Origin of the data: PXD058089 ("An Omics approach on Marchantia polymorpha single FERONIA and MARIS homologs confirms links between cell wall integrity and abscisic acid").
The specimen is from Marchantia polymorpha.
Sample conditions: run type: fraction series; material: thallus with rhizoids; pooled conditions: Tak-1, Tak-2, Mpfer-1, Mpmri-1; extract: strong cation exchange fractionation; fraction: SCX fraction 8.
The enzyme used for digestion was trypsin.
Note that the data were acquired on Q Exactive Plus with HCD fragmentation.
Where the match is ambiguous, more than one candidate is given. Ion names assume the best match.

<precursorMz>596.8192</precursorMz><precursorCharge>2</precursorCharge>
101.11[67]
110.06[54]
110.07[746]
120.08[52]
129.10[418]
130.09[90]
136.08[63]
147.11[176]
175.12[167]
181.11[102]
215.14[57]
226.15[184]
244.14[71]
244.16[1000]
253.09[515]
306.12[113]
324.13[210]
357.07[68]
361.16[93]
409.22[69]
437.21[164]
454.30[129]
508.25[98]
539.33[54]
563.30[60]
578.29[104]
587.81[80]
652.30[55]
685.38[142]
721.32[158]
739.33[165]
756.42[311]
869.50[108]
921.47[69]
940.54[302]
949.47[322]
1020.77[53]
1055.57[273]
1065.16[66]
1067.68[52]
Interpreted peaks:
m/z 147.11: y1
m/z 244.16: y2
m/z 454.30: y4
m/z 685.38: y7
m/z 756.42: y8
m/z 869.50: y9
m/z 940.54: y10
m/z 1055.57: y11
m/z 253.09: b2
m/z 324.13: b3
m/z 437.21: b4
m/z 508.25: b5
m/z 652.30: b7
m/z 739.33: b8
m/z 949.47: b10
m/z 129.10: y1-H2O
m/z 130.09: y1-NH3
m/z 226.15: y2-H2O
m/z 306.12: b3-H2O
m/z 721.32: b8-H2O
m/z 361.16: b8-H2O++
m/z 409.22: a4
m/z 101.11: immonium K
m/z 110.07: immonium H
Likeliest peptide: HDAIASGSPLPK
P(correct): 99%
PTMs: none | Chemical formula: C52H85N15O17 | Theoretical neutral mass: 1191.6248 Da | Explained intensity: 83% | Bond coverage: 9 of 11 | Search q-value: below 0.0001 | Protein's organism: Marchantia polymorpha